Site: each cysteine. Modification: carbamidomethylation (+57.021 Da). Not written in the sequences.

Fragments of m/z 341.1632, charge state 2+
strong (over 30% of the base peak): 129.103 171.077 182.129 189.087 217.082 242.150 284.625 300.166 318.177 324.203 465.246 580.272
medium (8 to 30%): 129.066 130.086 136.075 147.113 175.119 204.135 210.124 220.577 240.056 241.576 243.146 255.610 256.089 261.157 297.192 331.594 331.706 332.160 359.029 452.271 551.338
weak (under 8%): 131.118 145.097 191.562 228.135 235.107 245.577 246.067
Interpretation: TDFGGGK, probability 0.99
Chemical formula: C29H44N8O11
Calculated monoisotopic mass: 680.3130 Da
Matched intensity: 46%
Protein match: Small ribosomal subunit protein eS24 (rps24, Q75K27)
Protein's organism: Dictyostelium discoideum
Observed mass: 680.312 Da
Residues the ladder does not order: none
Interpreted peaks:
- y(1)-H2O+, 129.103
- y(1)-NH3+, 130.086
- y(1)+, 147.113
- a(2)+, 189.087
- y(2)+, 204.135
- b(2)+, 217.082
- y(3)-H2O+, 243.146
- y(3)+, 261.157
- y(4)-H2O+, 300.166
- y(4)+, 318.177
- p-H2O++, 332.160
- y(5)+, 465.246
- y(6)+, 580.272

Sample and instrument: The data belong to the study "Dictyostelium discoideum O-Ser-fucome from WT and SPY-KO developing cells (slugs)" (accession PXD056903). Species: Dictyostelium discoideum. The peptides result from digestion with trypsin. Precursors were fragmented using HCD; instrument: Q Exactive Plus.